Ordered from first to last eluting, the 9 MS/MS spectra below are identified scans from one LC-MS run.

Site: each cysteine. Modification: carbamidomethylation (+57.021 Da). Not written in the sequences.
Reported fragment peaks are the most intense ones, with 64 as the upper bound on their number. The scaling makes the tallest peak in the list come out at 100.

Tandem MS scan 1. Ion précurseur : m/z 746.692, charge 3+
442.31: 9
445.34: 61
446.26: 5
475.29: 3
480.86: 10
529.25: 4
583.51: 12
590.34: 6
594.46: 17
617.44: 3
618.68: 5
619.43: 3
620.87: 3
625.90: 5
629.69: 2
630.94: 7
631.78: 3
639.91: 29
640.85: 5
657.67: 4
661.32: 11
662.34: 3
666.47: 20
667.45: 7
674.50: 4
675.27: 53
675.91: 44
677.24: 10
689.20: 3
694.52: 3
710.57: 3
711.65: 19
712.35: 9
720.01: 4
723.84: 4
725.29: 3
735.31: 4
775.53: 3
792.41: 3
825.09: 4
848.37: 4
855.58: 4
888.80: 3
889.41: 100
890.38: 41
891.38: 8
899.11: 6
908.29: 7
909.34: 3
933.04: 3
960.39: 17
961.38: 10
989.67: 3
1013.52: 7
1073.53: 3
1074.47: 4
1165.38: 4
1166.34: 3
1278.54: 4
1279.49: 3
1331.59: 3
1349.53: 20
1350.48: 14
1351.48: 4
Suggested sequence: VISAASCTTNCLAPMADTLNK
Confidence in the match: confident
Modified residues: only the fixed ones
Bonds covered: 14 of 20
Order not shown by the fragments: V1-I2, S3-A5, L19-K21
Explained peaks:
y8 889.41
y8++ 445.34
b13++ 675.27
y8 13C 890.38
b12++ 639.91
b13-H2O++ 666.47
b13 1349.53
y9 960.39
b13 13C 1350.48
b11++ 583.51
y6 661.32
y9++ 480.86
y9 13C 961.38
b5 442.31
y19++ 1013.52
y16++ 899.11
y5 590.34
b12 1278.54
b11 1165.38
y12++ 674.50
y15++ 855.58
b6 529.25
b14++ 723.84
y7 792.41
b7 689.20
y10 1073.53
y4 475.29
b12 13C 1279.49
b11 13C 1166.34
y6 13C 662.34
y11++ 617.44
b18++ 933.04
b13-H2O 1331.59

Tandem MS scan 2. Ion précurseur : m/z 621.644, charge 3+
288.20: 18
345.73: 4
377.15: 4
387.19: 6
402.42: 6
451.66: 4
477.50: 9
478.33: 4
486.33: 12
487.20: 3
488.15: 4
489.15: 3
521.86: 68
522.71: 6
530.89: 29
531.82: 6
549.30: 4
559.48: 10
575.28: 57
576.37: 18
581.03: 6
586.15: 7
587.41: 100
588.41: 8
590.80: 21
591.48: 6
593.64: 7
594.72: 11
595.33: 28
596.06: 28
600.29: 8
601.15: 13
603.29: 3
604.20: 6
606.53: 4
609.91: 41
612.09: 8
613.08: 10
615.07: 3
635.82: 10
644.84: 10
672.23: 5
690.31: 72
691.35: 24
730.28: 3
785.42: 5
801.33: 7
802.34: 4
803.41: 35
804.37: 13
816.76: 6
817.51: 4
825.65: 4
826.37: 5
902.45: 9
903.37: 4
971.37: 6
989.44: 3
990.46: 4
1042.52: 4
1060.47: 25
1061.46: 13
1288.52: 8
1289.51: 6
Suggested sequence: VLLCDEATSALDPTTTR
Confidence in the match: confident
Modified residues: only the fixed ones
Bonds covered: 9 of 16
Order not shown by the fragments: V1-D5, P13-T14, T15-R17
Explained peaks:
b11++ 587.41
y6 690.31
b10-H2O++ 521.86
y5 575.28
y7 803.41
b10++ 530.89
b10 1060.47
y6 13C 691.35
y5 13C 576.37
y5++ 288.20
b10 13C 1061.46
y7 13C 804.37
b5 601.15
b4 or b9-H2O++ 486.33
b12++ 644.84
b12-H2O++ 635.82
b8 902.45
b12 1288.52
b7 801.33
b12 13C 1289.51
y6-H2O 672.23
y3 377.15
y6++ 345.73
b10-H2O 1042.52
b8 13C 903.37
b8++ 451.66
b7 13C 802.34
b6 730.28
b9 989.44

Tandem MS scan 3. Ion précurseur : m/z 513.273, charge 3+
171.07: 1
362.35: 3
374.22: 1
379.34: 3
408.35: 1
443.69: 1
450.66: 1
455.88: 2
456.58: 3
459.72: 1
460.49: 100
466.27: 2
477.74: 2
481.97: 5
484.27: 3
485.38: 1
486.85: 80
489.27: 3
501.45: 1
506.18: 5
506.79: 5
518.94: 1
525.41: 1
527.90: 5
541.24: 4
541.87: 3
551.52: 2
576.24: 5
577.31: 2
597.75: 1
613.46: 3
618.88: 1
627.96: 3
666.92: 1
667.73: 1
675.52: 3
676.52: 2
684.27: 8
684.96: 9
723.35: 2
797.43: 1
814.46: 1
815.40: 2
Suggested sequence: AVITVPAYFSDAQR
Confidence in the match: fairly confident
Modified residues: none
Bonds covered: 6 of 13
Order not shown by the fragments: A1-V2, T4-V5, P6-Y8, D11-R14
Explained peaks:
y12++ 684.27
y9++ 527.90
y5 576.24
b9++ 481.97
y6++ 362.35
y11++ 627.96
b5 484.27
y4 489.27
y6 723.35
b8 815.40

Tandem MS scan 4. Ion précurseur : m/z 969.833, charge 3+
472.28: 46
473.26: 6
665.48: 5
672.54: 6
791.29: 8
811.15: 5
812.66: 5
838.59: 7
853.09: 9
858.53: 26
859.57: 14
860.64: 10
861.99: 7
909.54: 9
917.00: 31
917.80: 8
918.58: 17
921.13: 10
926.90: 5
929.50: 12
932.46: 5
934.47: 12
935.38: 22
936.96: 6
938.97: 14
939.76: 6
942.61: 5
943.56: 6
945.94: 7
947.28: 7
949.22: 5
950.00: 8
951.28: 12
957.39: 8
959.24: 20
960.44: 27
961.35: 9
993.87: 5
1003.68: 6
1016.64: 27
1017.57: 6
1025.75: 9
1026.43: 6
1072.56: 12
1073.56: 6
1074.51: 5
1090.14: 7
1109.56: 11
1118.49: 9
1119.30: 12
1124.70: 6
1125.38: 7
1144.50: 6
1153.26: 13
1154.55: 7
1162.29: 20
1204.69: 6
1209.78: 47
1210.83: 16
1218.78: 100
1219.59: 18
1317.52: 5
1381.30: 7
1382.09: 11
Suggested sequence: IPVDGEIISGHSSVDESLLTGESIPVEK
Confidence in the match: fairly confident
Modified residues: none
Bonds covered: 7 of 27
Order not shown by the fragments: I1-S17, L19-T20, G21-E22, P25-E27
Explained peaks:
b24++ 1218.78
b24-H2O++ 1209.78
y4 472.28
b20-H2O++ 1016.64
y8 858.53
b23++ 1162.29
b18++ 918.58
y8 13C 859.57
b23-H2O++ 1153.26
y10 1072.56
b22-H2O++ 1109.56
b20++ 1025.75
b18-H2O++ 909.54
b11 or b22++ 1118.49
b17-H2O++ 853.09
b27++ 1381.30
b17++ 861.99
y4 13C 473.26
y10 13C 1073.56
y6 672.54

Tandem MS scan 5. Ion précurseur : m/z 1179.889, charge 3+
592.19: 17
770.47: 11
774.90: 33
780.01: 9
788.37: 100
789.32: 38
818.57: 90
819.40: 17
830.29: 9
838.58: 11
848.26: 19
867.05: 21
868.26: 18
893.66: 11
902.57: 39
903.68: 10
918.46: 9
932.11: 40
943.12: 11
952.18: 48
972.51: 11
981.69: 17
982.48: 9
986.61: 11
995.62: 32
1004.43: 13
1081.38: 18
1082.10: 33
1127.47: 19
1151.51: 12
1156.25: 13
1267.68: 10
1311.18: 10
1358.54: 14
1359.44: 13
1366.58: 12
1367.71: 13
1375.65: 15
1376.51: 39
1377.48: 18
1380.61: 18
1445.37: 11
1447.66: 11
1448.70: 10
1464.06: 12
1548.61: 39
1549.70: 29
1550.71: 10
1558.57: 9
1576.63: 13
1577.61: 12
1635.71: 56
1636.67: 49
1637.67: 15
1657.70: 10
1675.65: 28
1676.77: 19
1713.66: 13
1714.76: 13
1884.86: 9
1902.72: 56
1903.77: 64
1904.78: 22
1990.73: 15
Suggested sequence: AGSVDTLCGEEGSISIVGAVSPAGGDFSEPVTENTK
Confidence in the match: fairly confident
Modified residues: only the fixed ones
Bonds covered: 15 of 35
Order not shown by the fragments: A1-L7, G9-I14, S15-I16, P22-A23, G24-D26, P30-V31, T32-K36
Explained peaks:
y7 788.37
y16++ 818.57
b20 13C 1903.77
b20 1902.72
y16 1635.71
y16 13C 1636.67
b20++ 952.18
y19++ 932.11
b14 1376.51
y15 1548.61
b19++ 902.57
y7 13C 789.32
y15++ 774.90
b21++ 995.62
y15 13C 1549.70
b17 1675.65
b18++ 867.05
b25-H2O++ 1127.47
b17 13C 1676.77
b14 13C 1377.48
y22++ 1081.38
y13 1380.61
y20++ 981.69
y5 592.19
b29++ 1375.65
b14-H2O or y28-H2O++ 1358.54
y9 1004.43
b16 1576.63
y28++ 1367.71
y10 1151.51
b16 13C 1577.61
b29-H2O++ 1366.58
y20-H2O++ 972.51
y29++ 1447.66
b21-H2O++ 986.61
b17-H2O 1657.70
b27++ 1267.68
b28++ 1311.18
b20-H2O 1884.86
b16-H2O 1558.57

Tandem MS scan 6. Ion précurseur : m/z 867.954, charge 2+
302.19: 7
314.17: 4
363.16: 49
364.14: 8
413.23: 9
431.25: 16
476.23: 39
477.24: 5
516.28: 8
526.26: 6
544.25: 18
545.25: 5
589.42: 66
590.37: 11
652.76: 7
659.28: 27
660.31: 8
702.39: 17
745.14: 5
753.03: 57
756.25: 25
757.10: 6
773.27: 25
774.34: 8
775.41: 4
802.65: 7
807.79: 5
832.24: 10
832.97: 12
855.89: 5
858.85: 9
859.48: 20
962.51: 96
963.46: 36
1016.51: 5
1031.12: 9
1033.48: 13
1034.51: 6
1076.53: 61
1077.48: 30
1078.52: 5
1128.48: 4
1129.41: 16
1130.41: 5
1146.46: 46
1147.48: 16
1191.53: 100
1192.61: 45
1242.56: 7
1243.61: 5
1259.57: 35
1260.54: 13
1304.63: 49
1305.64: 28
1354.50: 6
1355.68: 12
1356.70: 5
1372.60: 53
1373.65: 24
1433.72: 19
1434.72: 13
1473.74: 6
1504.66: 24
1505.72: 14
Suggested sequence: MVAELDNPYILITDK
Confidence in the match: confident
Modified residues: none
Bonds covered: 12 of 14
Order not shown by the fragments: P8-Y9, D14-K15
Explained peaks:
y10 1191.53
y8 962.51
y5 589.42
y9 1076.53
y13++ 753.03
b12 1372.60
y3 363.16
y11 1304.63
b10 1146.46
y10 13C 1192.61
y4 476.23
y8 13C 963.46
b11 1259.57
y9 13C 1077.48
y11 13C 1305.64
b6 659.28
b7 773.27
b7-NH3 756.25
y13 1504.66
b12 13C 1373.65
y12 1433.72
b5 544.25
y6 702.39
b10 13C 1147.48
b4 431.25
b10-NH3 1129.41
y13 13C 1505.72
b11 13C 1260.54
b9 1033.48
y12 13C 1434.72
b12-NH3 1355.68
y5 13C 590.37
precursor-H2O++ 858.85
b4-H2O 413.23
y3 13C 364.14
b7 13C 774.34
a5 516.28
b6 13C 660.31
b11-NH3 1242.56
b3 302.19
y11++ 652.76
y14++ 802.65
b13 1473.74
b12-H2O 1354.50
b7-NH3 13C 757.10
b5-H2O 526.26
b9 13C 1034.51
b12-NH3 13C 1356.70
b10-NH3 13C 1130.41
b5 13C 545.25
y4 13C 477.24
b11-NH3 13C 1243.61
b9-NH3 1016.51
b10-H2O 1128.48

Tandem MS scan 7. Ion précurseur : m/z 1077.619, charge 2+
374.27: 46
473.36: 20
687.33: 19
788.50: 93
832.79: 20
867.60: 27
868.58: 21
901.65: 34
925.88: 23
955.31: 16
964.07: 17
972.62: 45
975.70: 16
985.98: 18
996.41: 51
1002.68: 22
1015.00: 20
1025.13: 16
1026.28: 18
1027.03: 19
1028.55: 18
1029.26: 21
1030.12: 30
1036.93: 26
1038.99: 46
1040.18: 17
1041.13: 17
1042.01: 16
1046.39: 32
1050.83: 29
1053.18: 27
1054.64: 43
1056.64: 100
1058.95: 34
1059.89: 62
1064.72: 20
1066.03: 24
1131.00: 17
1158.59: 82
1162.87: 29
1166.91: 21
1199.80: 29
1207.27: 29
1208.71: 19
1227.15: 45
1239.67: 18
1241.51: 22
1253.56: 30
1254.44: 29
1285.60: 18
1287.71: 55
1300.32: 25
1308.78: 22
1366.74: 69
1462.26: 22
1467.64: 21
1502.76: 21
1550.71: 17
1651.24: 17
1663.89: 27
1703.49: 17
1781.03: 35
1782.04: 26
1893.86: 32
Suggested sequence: LLIIAEDVEGEALTTLVLNK
Confidence in the match: confident
Modified residues: none
Bonds covered: 9 of 19
Order not shown by the fragments: L1-V8, G10-E11, T15-L16, N19-K20
Explained peaks:
y7 788.50
y11 1158.59
b13 1366.74
y12 1287.71
b9 996.41
y3 374.27
y9 972.62
b17 1781.03
y8 901.65
b18 1893.86
b12 1253.56
b12 13C 1254.44
b16-H2O 1663.89
b8 867.60
b17 13C 1782.04
b14 1467.64
y4 473.36
y6 687.33
b15-H2O 1550.71

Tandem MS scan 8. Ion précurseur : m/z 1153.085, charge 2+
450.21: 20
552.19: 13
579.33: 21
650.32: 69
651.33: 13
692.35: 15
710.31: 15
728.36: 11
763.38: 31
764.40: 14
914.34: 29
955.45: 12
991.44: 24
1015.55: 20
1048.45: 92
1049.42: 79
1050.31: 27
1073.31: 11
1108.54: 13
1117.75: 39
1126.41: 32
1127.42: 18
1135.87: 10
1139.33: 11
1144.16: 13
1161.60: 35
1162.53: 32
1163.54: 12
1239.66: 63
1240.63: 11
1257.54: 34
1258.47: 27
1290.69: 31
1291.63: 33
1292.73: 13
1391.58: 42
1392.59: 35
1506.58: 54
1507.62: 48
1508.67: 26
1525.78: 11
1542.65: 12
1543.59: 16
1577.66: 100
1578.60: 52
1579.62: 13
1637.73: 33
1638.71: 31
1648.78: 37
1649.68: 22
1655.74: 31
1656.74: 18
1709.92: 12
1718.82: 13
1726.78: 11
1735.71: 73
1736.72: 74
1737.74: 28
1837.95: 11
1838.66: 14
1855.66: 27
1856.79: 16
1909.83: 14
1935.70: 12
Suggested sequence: AQVASISAADTEIGDLIAEAMTK
Confidence in the match: confident
Modified residues: none
Bonds covered: 15 of 22
Order not shown by the fragments: Q2-A4, S5-I6, D15-L16, A20-K23
Explained peaks:
y15 1577.66
y10 1048.45
y17 13C 1736.72
y17 1735.71
y6 650.32
y14 1506.58
y15 13C 1578.60
y14 13C 1507.62
y13 1391.58
y22++ 1117.75
y16 1648.78
y11 1161.60
y13 13C 1392.59
b13 1257.54
b17-H2O 1637.73
b12-H2O 1126.41
y7 763.38
y12 1290.69
b17-H2O 13C 1638.71
b17 1655.74
b10 914.34
b19 1855.66
b13 13C 1258.47
y9 991.44
y16 13C 1649.68
y5 579.33
y4 450.21
b11 1015.55
b17 13C 1656.74
b19 13C 1856.79
b8-H2O 710.31
y7 13C 764.40
b20-NH3 1909.83
y22-H2O++ 1108.54
y6 13C 651.33
b6-H2O 552.19
precursor-H2O++ 1144.16
y17-NH3 1718.82
b18-NH3 1709.92
y19 1935.70
b16 1542.65
b18 1726.78
b16-NH3 1525.78
b19-H2O 1837.95
b8 728.36

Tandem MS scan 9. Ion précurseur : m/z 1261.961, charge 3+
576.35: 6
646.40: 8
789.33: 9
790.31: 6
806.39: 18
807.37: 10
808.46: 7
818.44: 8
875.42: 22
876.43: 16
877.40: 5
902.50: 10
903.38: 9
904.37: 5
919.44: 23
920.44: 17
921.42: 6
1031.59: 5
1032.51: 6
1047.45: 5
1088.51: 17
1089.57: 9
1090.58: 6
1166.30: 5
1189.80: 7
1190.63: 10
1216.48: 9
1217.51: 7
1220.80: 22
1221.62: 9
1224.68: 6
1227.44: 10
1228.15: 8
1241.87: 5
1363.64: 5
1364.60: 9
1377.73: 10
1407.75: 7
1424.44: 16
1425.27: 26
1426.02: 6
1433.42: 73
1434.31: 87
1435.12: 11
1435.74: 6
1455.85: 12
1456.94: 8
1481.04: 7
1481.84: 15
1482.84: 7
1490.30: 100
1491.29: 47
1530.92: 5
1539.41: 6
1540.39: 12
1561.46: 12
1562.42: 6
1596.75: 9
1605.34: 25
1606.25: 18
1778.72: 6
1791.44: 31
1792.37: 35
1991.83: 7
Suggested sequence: SQFNVMVLPNLYGDILTDEAAEFQGGVGTAGSANIGK
Confidence in the match: fairly confident
Modified residues: none
Bonds covered: 13 of 36
Order not shown by the fragments: S1-V5, P9-Y12, G13-I15, L16-E22, G26-V27, T29-A30, G31-K37
Explained peaks:
y29++ 1433.42
b8 919.44
y10 875.42
b7 806.39
y13 1088.51
b8 13C 920.44
y29-H2O++ 1424.44
y10 13C 876.43
b7 13C 807.37
b8-NH3 902.50
y13 13C 1089.57
b7-NH3 789.33
y14 1216.48
y7 646.40
y9 818.44
y14 13C 1217.51
y25++ 1189.80
y31++ 1539.41
a13 1435.74
b7-NH3 13C 790.31
b5 576.35
y22++ 1047.45
y12 1031.59
y15 1363.64

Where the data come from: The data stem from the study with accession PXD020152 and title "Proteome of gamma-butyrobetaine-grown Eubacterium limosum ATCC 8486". Taxonomy: Eubacterium limosum. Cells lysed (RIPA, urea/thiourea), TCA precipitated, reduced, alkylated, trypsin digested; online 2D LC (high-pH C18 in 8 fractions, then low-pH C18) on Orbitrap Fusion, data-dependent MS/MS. Conditions of this sample: strain: ATCC 8486; genome: CP019962.1; material: cells; treatment: gamma-butyrobetaine as growth substrate; dose: 50 mM; medium: defined anaerobic low salt medium. Digestion was done with trypsin. Mass spectrometer: Orbitrap Fusion. Fragment masses are of low resolution, good to about 0.5 m/z.